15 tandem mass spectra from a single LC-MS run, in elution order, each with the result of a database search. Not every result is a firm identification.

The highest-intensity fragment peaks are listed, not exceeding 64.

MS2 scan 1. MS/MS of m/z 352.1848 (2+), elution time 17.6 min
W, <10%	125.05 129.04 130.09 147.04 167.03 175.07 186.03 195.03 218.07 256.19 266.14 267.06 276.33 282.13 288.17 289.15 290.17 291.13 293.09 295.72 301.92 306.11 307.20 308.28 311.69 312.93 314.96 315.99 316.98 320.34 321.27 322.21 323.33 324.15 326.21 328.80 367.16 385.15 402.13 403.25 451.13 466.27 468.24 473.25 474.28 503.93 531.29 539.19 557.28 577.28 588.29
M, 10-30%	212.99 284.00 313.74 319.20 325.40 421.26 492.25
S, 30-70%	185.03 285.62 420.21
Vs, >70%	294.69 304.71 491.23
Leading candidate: DPATTAK - very strong
Chemical formula: C29H50N8O12
Share of listed intensity explained: 55%
Residues the ladder does not order: none
What each peak is:
129.04,y1-H2O
147.04,y1
185.03,a2
195.03,b2-H2O
212.99,b2
218.07,y2
266.14,b3-H2O
284.00,b3
294.69,y6++
319.20,y3
367.16,b4-H2O
385.15,b4
420.21,y4
421.26,y4 M+1
468.24,b5-H2O
473.25,y5-H2O
491.23,y5
492.25,y5 M+1
539.19,b6-H2O
557.28,b6
588.29,y6

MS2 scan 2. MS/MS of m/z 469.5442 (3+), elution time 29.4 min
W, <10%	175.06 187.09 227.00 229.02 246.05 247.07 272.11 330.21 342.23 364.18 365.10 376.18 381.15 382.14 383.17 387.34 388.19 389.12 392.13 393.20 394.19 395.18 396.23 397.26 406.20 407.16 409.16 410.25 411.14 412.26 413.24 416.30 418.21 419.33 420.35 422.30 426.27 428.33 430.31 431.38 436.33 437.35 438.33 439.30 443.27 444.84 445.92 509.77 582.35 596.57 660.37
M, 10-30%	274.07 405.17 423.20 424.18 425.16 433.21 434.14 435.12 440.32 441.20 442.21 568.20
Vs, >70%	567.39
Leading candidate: SWDEDDERVQK - strong
Chemical formula: C58H87N17O24
Share of listed intensity explained: 30%
Residues the ladder does not order: S1-W2, E4-D6, R8-K11
What each peak is:
246.05,a2
274.07,b2
330.21,y5++
389.12,b3
439.30,b7++
509.77,y8++
567.39,y9++

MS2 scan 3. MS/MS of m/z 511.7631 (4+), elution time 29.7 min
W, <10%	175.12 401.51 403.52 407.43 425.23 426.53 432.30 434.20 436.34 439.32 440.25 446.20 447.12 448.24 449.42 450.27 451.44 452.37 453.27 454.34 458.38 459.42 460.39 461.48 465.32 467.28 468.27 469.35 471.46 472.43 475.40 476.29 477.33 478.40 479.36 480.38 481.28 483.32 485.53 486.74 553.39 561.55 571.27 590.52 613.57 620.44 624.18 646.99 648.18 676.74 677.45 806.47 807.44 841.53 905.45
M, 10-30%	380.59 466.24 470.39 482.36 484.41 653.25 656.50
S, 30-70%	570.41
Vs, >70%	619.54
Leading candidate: STSRPYGGVLSHEQVRDR - very strong
Chemical formula: C85H138N30O29
Share of listed intensity explained: 43%
Residues the ladder does not order: T2-R4, P5-G8, L10-S11, H12-V15, R16-D17
What each peak is:
175.12,y1
380.59,y9+++
432.30,b4
446.20,y3
453.27,b9++
470.39,y7++
553.39,b11++
570.41,y9++
619.54,y16+++ or y10++
653.25,y17+++
806.47,b8
807.44,b8 M+1
905.45,b9

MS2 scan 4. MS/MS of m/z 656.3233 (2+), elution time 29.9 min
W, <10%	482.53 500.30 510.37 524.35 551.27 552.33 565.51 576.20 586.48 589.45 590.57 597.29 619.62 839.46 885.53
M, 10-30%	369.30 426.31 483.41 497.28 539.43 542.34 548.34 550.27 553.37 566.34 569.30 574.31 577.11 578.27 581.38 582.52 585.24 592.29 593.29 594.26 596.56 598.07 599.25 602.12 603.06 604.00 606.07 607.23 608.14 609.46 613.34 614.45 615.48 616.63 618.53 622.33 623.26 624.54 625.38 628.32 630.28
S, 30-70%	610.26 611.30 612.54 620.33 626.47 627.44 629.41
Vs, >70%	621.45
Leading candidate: unidentified

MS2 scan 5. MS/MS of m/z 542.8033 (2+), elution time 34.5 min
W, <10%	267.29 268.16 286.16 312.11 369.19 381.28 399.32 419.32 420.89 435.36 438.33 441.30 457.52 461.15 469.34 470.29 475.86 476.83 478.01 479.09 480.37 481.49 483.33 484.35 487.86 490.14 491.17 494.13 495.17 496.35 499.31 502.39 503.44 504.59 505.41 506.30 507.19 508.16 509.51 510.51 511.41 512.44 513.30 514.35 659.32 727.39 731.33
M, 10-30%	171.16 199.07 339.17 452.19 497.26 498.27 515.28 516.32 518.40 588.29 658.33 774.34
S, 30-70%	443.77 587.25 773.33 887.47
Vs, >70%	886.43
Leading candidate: unassigned

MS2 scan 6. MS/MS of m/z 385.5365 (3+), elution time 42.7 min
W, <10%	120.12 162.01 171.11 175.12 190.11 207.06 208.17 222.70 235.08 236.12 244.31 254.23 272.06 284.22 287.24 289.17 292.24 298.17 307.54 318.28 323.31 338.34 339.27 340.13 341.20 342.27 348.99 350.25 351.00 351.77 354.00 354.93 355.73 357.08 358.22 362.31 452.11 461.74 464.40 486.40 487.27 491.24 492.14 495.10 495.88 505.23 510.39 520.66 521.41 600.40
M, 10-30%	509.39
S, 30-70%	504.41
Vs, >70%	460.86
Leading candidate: FSFAEEIRR - strong
Chemical formula: C52H79N15O15
Share of listed intensity explained: 61%
Residues the ladder does not order: F3-A4, I7-R8
What each peak is:
175.12,y1
207.06,a2
222.70,y3++
235.08,b2
351.77,y5++
460.86,y7++
504.41,y8++

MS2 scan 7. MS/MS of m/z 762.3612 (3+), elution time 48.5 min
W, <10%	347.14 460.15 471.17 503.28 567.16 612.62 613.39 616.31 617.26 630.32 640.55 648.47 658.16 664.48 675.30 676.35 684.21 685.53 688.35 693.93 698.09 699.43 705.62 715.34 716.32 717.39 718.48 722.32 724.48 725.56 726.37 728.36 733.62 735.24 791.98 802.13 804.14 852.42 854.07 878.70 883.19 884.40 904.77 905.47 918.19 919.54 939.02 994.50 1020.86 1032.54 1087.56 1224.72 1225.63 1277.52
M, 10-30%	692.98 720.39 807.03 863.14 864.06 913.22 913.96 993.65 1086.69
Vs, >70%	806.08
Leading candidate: LGEC[+57.0215]TNPEC[+57.0215]PFQHVIQVEK - very strong
Chemical formula: C98H153N27O32S2
Share of listed intensity explained: 50%
Residues the ladder does not order: G2-E3, P7-E8, P10-Q12, Q16-K19
What each peak is:
460.15,b4
503.28,y4
612.62,y10++
616.31,y5
675.30,b6
692.98,y11++
715.34,y6
806.08,y13++
852.42,y7
863.14,y14++
884.40,b8-NH3
913.22,y15++
993.65,y16++
1086.69,y18++
1224.72,y10
1225.63,y10 M+1

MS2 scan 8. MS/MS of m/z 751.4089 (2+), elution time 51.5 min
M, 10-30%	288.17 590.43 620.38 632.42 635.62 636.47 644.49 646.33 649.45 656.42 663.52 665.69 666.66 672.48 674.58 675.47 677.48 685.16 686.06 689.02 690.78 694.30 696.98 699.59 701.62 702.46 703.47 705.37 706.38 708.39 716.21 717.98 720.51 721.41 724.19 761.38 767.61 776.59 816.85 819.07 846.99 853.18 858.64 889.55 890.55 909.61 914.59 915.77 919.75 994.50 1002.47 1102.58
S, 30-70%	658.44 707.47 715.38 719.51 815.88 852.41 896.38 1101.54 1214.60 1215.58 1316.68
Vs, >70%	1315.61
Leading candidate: no reliable match

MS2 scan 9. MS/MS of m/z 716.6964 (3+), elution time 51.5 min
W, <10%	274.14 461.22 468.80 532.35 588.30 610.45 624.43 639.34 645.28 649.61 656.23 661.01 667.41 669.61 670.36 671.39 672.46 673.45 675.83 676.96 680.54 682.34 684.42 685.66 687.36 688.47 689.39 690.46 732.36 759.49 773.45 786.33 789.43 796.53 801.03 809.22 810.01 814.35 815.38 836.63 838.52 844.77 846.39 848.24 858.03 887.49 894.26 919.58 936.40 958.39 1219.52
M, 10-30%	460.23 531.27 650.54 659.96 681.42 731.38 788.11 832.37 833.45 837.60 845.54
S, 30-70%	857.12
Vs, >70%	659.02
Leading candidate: GGFSSPVVTPPSVYNQAPSTR - strong
Chemical formula: C95H146N26O31
Share of listed intensity explained: 51%
Residues the ladder does not order: G1-S5, P6-V8, P11-V13, N15-Q16, P18-R21
What each peak is:
460.23,y4
461.22,y4 M+1
531.27,y5
532.35,y5 M+1
610.45,y11++
659.02,y12++
731.38,b8
732.36,b8 M+1
773.45,y7
814.35,b9-H2O
815.38,b9-H2O M+1
832.37,b9
833.45,b9 M+1
844.77,b17++
857.12,y16++
936.40,y8
1219.52,y11

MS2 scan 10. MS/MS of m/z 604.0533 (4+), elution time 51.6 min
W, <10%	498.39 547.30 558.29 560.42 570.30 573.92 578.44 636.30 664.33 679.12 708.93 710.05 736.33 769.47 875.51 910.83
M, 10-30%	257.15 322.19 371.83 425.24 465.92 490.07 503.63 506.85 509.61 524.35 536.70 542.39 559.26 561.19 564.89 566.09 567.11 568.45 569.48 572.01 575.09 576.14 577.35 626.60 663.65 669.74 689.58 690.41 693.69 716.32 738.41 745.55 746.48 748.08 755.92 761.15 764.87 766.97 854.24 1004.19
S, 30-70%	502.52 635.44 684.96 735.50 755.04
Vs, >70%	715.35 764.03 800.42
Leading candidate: unidentified

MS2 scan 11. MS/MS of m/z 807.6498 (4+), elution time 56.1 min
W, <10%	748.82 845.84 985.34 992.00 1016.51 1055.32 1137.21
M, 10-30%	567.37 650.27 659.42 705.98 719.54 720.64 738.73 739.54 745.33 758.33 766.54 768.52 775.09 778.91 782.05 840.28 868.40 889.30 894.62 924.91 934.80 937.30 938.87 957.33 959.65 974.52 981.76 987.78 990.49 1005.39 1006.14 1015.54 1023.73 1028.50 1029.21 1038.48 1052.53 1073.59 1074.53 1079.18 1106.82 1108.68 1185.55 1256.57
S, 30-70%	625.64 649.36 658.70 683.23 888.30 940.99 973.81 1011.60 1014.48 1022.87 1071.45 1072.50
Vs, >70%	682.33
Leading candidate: VPIVSAQPHMGVGM[+15.9949]GTHSAVALGGFQDFC[+57.0215]LK - moderate; alternatively VPIVSAQPHM[+15.9949]GVGMGTHSAVALGGFQDFC[+57.0215]LK - very weak
What each peak is, assuming the first:
567.37,y4 or b6
625.64,b19+++
658.70,b20+++
682.33,y5
683.23,y5 M+1
957.33,y7
973.81,y28+++
1011.60,y29+++
1014.48,y8
1015.54,y8 M+1
1022.87,b21++
1071.45,y9
1072.50,y9 M+1
1079.18,b22++

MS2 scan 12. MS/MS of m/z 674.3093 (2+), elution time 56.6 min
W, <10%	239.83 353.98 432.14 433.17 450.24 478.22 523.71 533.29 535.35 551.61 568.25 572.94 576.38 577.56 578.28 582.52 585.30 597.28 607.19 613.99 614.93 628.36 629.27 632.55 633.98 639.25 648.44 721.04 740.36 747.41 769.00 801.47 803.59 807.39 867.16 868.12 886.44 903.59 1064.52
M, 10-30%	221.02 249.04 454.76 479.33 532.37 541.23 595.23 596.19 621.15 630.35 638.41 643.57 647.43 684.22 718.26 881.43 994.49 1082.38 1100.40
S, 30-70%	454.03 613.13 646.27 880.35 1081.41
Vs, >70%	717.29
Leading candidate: unknown

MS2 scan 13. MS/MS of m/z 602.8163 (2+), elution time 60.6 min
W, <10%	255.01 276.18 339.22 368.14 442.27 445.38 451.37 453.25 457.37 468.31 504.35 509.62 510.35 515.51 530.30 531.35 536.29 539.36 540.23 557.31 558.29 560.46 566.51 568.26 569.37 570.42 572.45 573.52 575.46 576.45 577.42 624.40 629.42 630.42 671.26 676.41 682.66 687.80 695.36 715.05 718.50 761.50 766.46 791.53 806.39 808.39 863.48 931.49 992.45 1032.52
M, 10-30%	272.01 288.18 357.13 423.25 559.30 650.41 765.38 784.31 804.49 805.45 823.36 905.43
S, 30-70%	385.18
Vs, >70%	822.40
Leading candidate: AVEM[+15.9949]EVEILR - weak
What each peak is:
288.18,y2
453.25,y7++
530.30,y4
558.29,b5-H2O
576.45,b5
629.42,y5
804.49,b7
905.43,y7

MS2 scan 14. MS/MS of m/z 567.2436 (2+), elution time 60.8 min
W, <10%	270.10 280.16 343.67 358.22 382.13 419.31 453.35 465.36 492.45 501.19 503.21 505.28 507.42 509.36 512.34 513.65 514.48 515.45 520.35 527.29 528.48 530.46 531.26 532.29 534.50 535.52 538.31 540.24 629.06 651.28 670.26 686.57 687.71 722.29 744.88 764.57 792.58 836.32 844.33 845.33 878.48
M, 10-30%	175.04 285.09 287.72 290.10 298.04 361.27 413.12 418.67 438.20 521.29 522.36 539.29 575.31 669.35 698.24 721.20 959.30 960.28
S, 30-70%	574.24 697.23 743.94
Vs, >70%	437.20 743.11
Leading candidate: [-17.0265]-QWDFHFDR - strong
Chemical formula: C54H64N14O14
Share of listed intensity explained: 53%
Residues the ladder does not order: Q1-W2
What each peak is:
175.04,y1
270.10,a2
280.16,b2-H2O
287.72,y4++
290.10,y2
298.04,b2
361.27,y5++
413.12,b3
418.67,y6++
437.20,y3
438.20,y3 M+1
574.24,y4
575.31,y4 M+1
697.23,b5
698.24,b5 M+1
721.20,y5
722.29,y5 M+1
836.32,y6
844.33,b6
845.33,b6 M+1
959.30,b7
960.28,b7 M+1

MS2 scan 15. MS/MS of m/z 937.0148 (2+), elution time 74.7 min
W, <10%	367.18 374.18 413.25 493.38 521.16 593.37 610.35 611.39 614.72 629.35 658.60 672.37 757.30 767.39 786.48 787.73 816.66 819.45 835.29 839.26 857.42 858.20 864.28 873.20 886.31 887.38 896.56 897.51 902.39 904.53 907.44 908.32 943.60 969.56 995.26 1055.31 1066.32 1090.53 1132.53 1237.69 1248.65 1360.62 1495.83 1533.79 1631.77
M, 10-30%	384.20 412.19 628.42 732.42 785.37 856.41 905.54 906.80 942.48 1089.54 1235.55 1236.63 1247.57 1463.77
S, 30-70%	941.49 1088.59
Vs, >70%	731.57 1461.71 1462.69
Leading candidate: GALGLPEFFPTDQLLVR - very strong
Chemical formula: C88H137N21O24
Share of listed intensity explained: 62%
Residues the ladder does not order: G1-L3, G4-L5, P6-E7, P10-D12, Q13-R17
What each peak is:
384.20,a5
412.19,b5
413.25,b5 M+1
611.39,y5-NH3
628.42,y5
629.35,y5 M+1
731.57,y12++
767.39,b8-H2O
785.37,b8
786.48,b8 M+1
904.53,a9
941.49,y8
942.48,y8 M+1
1088.59,y9
1089.54,y9 M+1
1235.55,y10
1461.71,y12
1462.69,y12 M+1
1631.77,y14

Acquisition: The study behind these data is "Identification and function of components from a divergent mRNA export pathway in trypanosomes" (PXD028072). Source species: Trypanosoma cruzi Dm28c. The sample: strain: Dm28c; treatment: pull-down bait TcSub2. Digestion: trypsin. MS instrument: LTQ Orbitrap XL ETD. MS2 resolution: low (0.5 m/z tolerance).